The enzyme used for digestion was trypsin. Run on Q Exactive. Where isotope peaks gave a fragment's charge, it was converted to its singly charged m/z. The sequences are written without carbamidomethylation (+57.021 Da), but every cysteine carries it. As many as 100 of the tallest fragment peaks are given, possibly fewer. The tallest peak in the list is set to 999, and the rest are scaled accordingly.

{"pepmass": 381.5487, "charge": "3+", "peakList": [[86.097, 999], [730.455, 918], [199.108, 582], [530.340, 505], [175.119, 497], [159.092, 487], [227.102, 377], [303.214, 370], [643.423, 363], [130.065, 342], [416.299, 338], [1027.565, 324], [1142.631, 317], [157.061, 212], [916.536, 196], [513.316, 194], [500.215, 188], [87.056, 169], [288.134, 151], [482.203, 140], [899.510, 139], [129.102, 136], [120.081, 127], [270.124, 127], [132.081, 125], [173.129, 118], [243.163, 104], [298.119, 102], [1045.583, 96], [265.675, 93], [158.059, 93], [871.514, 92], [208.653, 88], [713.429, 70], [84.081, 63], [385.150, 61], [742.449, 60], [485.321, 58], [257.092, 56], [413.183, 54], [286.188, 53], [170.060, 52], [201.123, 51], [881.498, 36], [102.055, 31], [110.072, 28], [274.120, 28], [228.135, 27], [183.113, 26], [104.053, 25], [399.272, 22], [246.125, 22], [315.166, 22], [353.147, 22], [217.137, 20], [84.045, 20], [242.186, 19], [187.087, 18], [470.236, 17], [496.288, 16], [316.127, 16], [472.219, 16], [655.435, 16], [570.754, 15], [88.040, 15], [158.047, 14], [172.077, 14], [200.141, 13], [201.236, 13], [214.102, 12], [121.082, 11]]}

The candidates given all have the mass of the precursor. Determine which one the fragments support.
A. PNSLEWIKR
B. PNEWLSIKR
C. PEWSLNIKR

C (PEWSLNIKR). Per candidate, the matched b and y ions number 5 for A, 5 for B and 13 for C.

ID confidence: 0.99
Fragment matches:
86.097: Imm-L/I
730.455: y6
199.108: a2
530.340: y4
175.119: y1
159.092: Imm-W
227.102: b2
303.214: y2
643.423: y5
416.299: y3
1027.565: y8-H2O
1142.631: parent
916.536: y7
513.316: y4-NH3
500.215: b4
87.056: Imm-N
288.134: int(EW-CO)
482.203: b4-H2O
899.510: y7-NH3
173.129: int(SL-CO)
298.119: int(EW-H2O)
1045.583: y8
265.675: y4²⁺
208.653: y3²⁺
713.429: y6-NH3
84.081: Imm-K-NH3
413.183: b3
286.188: y2-NH3
201.123: int(SL)
102.055: Imm-E
274.120: int(WS)
228.135: int(LN)
183.113: int(SL-H2O)
399.272: y3-NH3
246.125: int(WS-CO)
315.166: int(SLN)
84.045: Imm-E-H2O
242.186: int(IK)
316.127: int(EW)
472.219: a4
200.141: y3-NH3²⁺